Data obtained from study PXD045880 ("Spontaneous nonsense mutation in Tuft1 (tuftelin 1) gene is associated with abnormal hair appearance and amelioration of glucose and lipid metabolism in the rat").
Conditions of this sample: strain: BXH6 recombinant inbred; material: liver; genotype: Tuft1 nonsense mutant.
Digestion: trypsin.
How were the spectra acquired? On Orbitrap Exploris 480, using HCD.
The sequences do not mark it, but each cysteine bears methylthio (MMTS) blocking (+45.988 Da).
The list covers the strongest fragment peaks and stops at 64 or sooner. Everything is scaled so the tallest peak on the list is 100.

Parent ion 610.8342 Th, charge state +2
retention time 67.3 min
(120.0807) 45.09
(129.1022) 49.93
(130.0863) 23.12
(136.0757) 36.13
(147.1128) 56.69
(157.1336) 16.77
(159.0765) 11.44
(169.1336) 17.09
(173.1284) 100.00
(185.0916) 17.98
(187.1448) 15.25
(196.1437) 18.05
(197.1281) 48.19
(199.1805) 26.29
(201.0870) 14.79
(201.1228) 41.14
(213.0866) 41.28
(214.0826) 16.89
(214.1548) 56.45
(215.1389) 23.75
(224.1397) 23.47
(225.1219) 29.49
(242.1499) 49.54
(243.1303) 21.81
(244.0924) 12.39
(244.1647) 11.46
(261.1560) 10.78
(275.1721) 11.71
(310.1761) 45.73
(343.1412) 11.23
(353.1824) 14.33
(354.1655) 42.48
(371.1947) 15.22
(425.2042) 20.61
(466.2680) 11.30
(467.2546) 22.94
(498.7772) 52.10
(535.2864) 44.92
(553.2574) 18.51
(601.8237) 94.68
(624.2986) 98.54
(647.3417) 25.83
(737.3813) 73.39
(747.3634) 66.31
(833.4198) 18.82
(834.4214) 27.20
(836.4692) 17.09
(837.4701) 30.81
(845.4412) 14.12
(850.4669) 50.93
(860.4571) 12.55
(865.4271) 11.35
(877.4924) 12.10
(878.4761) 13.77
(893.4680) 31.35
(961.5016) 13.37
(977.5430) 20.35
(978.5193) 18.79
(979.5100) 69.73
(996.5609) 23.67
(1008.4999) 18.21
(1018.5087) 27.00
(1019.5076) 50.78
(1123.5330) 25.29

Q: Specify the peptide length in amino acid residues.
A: 10 residues.

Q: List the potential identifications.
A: QLELLAQDYK 99%

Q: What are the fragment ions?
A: 147.1128 y1; 310.1761 y2; 425.2042 y3; 553.2574 y4; 624.2986 y5; 737.3813 y6; 850.4669 y7; 979.5100 y8; 242.1499 b2; 371.1947 b3; 129.1022 y1-H2O; 130.0863 y1-NH3; 961.5016 y8-H2O; 224.1397 b2-H2O; 225.1219 b2-NH3; 353.1824 b3-H2O; 354.1655 b3-NH3; 466.2680 b4-H2O; 467.2546 b4-NH3; 893.4680 b8-H2O; 214.1548 a2; 601.8237 parent-H2O(2+); 244.0924 internal-QD; 136.0757 imm. Y